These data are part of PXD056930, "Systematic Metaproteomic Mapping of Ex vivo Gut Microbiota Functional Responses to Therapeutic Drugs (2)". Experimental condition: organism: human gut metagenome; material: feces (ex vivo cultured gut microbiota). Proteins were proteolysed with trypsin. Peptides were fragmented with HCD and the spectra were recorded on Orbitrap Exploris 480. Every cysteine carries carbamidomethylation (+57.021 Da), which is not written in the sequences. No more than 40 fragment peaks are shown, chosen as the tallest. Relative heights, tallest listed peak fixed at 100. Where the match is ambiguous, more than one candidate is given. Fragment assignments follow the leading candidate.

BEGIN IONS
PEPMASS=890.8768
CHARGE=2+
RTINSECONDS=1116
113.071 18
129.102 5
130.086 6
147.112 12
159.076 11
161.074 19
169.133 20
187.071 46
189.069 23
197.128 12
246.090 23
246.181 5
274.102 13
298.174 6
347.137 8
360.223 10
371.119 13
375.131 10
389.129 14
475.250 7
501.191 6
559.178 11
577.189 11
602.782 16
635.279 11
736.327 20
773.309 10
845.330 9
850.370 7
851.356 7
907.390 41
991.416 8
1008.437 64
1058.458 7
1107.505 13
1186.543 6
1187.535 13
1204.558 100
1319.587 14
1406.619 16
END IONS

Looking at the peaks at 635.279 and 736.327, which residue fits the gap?
The two peaks differ by 101.048; this matches threonine (T), residue mass 101.048.

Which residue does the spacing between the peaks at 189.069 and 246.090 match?
The gap amounts to 57.021; the matching residue is glycine (G) at residue mass 57.021.

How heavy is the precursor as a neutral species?
1779.739 Da, from (m/z − 1.00728) × 2.

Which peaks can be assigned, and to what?
y1 +K = 147.112; y2 +V = 246.181; y3 +N = 360.223; y4 +D = 475.250; y5 +C = 635.279; y6 +T = 736.327; y7 +N = 850.370; y8 +G = 907.390; y9 +T = 1008.437; y10 +V = 1107.505; y11 +P = 1204.558; y11^2+ = 602.782; y12 +N[Deamidated] = 1319.587; y13 +S = 1406.619; b2 +GM = 189.069; b3 +G = 246.090; b4 +E = 375.131; b6 +SN[Deamidated] = 577.189; b8 +PV = 773.309; y1-H2O = 129.102; y1-NH3 = 130.086; y9-NH3 = 991.416; y11-H2O = 1186.543; y11-NH3 = 1187.535; b6-H2O = 559.178; a2 = 161.074; a4 = 347.137; TG internal = 159.076; PV-CO internal = 169.133; GE internal = 187.071; PV internal = 197.128; GES internal = 274.102; PVT internal = 298.174; GESN[Deamidated] internal = 389.129

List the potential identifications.
GMGESN[Deamidated]PVTGNTCDNVK (confidence 0.99)

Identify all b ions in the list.
b2, b3, b4, b6 and b8.

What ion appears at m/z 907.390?
The peak at m/z 907.390 is assigned to y8, which represents the last 8 residues (GNTCDNVK), charge 1+.

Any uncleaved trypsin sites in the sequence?
No, none.

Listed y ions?
y1, y2, y3, y4, y5, y6, y7, y8, y9, y10, y11, y12 and y13.